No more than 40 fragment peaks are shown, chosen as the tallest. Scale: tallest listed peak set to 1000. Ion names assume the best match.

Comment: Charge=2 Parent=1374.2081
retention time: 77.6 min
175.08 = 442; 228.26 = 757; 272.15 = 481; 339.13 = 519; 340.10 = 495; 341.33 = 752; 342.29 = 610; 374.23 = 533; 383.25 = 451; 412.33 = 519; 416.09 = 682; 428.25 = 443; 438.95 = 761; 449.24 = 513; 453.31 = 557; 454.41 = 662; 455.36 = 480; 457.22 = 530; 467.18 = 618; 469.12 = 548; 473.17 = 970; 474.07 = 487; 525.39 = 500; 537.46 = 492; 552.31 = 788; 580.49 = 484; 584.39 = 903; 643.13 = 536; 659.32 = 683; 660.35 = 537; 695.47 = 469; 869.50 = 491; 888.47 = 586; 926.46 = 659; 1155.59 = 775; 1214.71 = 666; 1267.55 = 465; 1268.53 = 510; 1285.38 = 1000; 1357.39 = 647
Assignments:
| m/z | ion |
|---|---|
| 416.09 | y4 |
| 473.17 | y5 +G |
| 659.32 | y6 +W |
| 869.50 | y8 +PL |
| 926.46 | y9 +G |
| 228.26 | b2 +VQ |
| 341.33 | b3 +L |
Call: VQLGGLGTAPLNQWVSEAGPLWGGPDK
Certainty: 90%
Elemental formula: C125H191N33O37
Share of listed intensity explained: 21%
Cleavages seen: 7 of 26
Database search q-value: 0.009
Residues whose order the peaks leave open: V1-Q2, G4-A18, P20-L21, G24-K27

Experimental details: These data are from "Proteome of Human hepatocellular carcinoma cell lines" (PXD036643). Organism: Homo sapiens. Cells lysed in T-PER with sonication, FASP trypsin digestion, high-pH reversed-phase tip fractionation into six fractions; nanoLC C18 80-min gradient on Orbitrap Fusion Lumos, DDA with HCD and ion-trap MS2. Sample conditions: run type: fraction series; strain: HCCLM3; material: cultured cells; health: hepatocellular carcinoma; medium: DMEM with 10% fetal bovine serum; extract: whole-cell lysate tryptic peptides, high-pH reversed-phase fractionated; fraction: 1. Digestion: trypsin. Fragmentation was done with HCD. Fragments were measured at unit resolution, so match them within 0.5 m/z.